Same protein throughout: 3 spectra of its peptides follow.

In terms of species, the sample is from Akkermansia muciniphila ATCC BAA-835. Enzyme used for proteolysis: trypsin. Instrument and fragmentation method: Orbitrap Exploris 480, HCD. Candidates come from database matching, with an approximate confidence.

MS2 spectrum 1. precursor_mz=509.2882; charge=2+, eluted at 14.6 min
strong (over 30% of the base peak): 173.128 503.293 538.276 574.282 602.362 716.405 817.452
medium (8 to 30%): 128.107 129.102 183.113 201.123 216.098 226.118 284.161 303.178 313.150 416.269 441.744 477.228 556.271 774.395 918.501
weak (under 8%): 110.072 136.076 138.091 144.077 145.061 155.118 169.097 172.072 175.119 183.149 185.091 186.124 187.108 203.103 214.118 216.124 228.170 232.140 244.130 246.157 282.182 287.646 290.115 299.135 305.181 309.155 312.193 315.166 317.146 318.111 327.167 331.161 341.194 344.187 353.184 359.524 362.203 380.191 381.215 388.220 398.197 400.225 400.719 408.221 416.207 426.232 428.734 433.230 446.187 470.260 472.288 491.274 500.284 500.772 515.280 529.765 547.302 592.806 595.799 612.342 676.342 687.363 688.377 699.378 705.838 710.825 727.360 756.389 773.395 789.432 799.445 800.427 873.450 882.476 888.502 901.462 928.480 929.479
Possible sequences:
  VTTNVSLAGR | 0.99
Assigned peaks: int VS-H2O at 169.097, a_2 at 173.128, y_1 at 175.119, b_2-H2O at 183.113, int TT-H2O at 185.091, int NV-CO at 186.124, int VS at 187.108, b_2 at 201.123, int TT at 203.103, int NV at 214.118, int TN at 216.098, y_2 at 232.140, b_3-H2O at 284.161, int TTN-H2O at 299.135, y_3 at 303.178, int TNV at 315.166, int TTN at 317.146, y_8-H2O²⁺ at 400.225, y_8-NH3²⁺ at 400.719, parent-H2O²⁺ at 500.284, parent-NH3²⁺ at 500.772, y_5 at 503.293, b_5 at 515.280, y_6 at 602.362, y_7-NH3 at 699.378, y_7 at 716.405, y_8-H2O at 799.445, y_8-NH3 at 800.427, y_8 at 817.452, y_9 at 918.501

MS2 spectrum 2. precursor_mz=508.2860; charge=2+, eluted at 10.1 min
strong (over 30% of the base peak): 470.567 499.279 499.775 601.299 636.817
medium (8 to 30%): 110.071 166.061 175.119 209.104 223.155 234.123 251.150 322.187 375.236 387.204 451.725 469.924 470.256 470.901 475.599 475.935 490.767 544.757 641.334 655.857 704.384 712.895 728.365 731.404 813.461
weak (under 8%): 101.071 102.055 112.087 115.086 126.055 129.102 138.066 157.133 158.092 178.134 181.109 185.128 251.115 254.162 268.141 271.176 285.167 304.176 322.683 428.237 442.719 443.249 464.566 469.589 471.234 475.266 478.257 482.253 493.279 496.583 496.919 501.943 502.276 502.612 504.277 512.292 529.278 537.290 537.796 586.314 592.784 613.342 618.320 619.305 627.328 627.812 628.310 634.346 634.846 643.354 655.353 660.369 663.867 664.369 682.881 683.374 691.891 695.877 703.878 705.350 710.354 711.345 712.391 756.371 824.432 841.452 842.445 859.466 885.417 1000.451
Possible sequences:
  QRLNESLR | 0.99
Assigned peaks: a_1 at 101.071, imm(E) at 102.055, imm(R-NH3) at 112.087, y_1-NH3 at 158.092, y_1 at 175.119, b_2-NH3 at 268.141, y_2-NH3 at 271.176, b_2 at 285.167, y_3 at 375.236, parent-H2O²⁺ at 499.279, parent-NH3²⁺ at 499.775, y_4 at 504.277, b_4 at 512.292, y_5-NH3 at 601.299, a_5 at 613.342, y_5 at 618.320, b_5 at 641.334, b_6-H2O at 710.354, b_6-NH3 at 711.345, b_6 at 728.365, y_6 at 731.404, a_7 at 813.461, b_7-NH3 at 824.432, b_7 at 841.452

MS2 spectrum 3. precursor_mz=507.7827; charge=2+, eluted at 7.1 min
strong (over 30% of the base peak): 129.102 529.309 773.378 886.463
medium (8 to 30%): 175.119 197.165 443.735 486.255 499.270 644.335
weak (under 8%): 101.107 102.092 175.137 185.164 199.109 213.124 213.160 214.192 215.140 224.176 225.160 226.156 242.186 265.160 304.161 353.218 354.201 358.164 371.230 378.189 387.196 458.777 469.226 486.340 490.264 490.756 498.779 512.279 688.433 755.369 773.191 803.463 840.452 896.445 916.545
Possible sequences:
  KIEDPKER | 0.99
Assigned peaks: a_1 at 101.107, y_1 at 175.119, a_2 at 214.192, b_2-H2O at 224.176, b_2-NH3 at 225.160, int PK at 226.156, b_2 at 242.186, y_4²⁺ at 265.160, y_2 at 304.161, b_3-H2O at 353.218, b_3-NH3 at 354.201, int IED at 358.164, b_3 at 371.230, y_6-H2O²⁺ at 378.189, y_6²⁺ at 387.196, y_7²⁺ at 443.735, b_4-NH3 at 469.226, b_4 at 486.255, parent-H2O²⁺ at 498.779, parent-NH3²⁺ at 499.270, y_4-NH3 at 512.279, y_4 at 529.309, y_5 at 644.335, y_6-H2O at 755.369, y_6 at 773.378, b_7 at 840.452, y_7 at 886.463

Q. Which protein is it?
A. Ribonuclease G (Amuc_0541, B2UP09).

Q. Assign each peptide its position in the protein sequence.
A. VTTNVSLAGR (130-139), KIEDPKER (155-162), QRLNESLR (403-410).

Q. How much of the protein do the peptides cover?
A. The sequence coverage is 26 of 515 residues, equal to 5%.